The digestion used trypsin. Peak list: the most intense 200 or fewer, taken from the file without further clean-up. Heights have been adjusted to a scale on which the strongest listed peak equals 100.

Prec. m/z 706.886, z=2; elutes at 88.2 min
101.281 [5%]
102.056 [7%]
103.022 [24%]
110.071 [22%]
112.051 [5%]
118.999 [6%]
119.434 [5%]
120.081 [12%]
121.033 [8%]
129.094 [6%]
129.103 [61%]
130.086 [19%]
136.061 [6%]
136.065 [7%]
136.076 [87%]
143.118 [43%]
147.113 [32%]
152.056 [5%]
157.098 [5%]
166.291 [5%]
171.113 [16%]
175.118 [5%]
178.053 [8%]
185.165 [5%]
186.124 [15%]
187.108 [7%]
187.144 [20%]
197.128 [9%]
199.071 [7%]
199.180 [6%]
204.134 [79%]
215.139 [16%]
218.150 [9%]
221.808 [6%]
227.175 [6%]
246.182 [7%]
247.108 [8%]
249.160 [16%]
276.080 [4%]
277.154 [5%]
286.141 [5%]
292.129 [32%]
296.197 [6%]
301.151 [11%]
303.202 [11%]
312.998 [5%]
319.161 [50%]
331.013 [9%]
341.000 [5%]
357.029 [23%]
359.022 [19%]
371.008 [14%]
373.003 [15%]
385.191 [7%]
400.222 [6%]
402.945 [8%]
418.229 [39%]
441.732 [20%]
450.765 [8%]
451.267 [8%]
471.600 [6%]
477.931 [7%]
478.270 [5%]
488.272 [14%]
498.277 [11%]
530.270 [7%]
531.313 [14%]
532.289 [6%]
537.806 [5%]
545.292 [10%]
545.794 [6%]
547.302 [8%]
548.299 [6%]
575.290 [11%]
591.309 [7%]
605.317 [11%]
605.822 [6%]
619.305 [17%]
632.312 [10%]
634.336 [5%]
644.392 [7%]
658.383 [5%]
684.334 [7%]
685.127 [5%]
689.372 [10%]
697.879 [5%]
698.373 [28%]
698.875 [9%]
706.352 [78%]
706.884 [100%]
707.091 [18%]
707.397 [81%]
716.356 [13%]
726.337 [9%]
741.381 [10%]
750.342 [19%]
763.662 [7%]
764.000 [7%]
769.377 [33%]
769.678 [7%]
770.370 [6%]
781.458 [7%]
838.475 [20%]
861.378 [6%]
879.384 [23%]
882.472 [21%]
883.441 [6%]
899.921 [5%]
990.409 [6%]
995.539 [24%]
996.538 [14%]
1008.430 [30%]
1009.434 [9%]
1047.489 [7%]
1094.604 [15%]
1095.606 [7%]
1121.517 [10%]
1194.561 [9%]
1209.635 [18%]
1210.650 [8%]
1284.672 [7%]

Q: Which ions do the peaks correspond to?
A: y1 147.113, y2 204.134, y3 319.161, y4 418.229, y5 531.313, y6 644.392, y7 781.458, y8 838.475, y9++ 488.272, y10++ 545.292, b5 575.290, b6 632.312, b7 769.377, b7++ 385.191, b8 882.472, b8++ 441.732, b9 995.539, b9++ 498.277, b10 1094.604, b11 1209.635, b11++ 605.317, y1-H2O 129.103, y1-NH3 130.086, y2-H2O 186.124, y2-NH3 187.108, y3-H2O 301.151, y4-H2O 400.222, a2 197.128, a3 296.197, a5 547.302, a7 741.381, precursor-H2O++ 697.879, precursor-NH3++ 698.373, precursor++ 706.884, imm(H) 110.071, y10++ isotope 545.794, b11++ isotope 605.822, precursor-NH3++ isotope 698.875, b9 isotope 996.538, b10 isotope 1095.606

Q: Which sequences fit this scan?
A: [Gln->pyro-Glu]-QLVNHGHILVDGK
Conf.: 0.99